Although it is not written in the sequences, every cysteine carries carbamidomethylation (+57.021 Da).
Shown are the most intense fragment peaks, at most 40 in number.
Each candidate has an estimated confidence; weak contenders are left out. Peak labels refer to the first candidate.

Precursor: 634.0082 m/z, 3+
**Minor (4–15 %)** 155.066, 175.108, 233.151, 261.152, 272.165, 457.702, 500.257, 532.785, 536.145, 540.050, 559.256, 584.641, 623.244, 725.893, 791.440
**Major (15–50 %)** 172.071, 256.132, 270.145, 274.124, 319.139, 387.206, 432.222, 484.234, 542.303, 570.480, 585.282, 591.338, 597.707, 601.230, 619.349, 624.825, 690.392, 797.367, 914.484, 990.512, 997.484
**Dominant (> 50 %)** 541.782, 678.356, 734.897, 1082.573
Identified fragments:
  172.071 b2
  319.139 b3
  432.222 b4
  532.785 y10-H2O(2+)
  619.349 y5
  678.356 y13(2+)
  690.392 y6
  725.893 y14-H2O(2+)
  734.897 y14(2+)
  791.440 y15(2+)
  914.484 y8
  1082.573 y10
ID: GNFLLSSVPASHASFLPR
Est. probability: 0.90
Modifications: none
Mass error: +1.3 ppm
Share of listed intensity explained: 44%
Backbone bonds with an ion: 8 of 17
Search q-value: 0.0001
Species: Toxoplasma gondii
Measured neutral mass: 1899.003 Da
Residues whose order the peaks leave open: G1-N2, S6-V8, P9-A10, S11-H12, S14-R18

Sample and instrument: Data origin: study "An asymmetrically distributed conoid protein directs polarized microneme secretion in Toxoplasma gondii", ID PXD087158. Organism(s): Toxoplasma gondii ME49. Digestion of the proteins employed trypsin.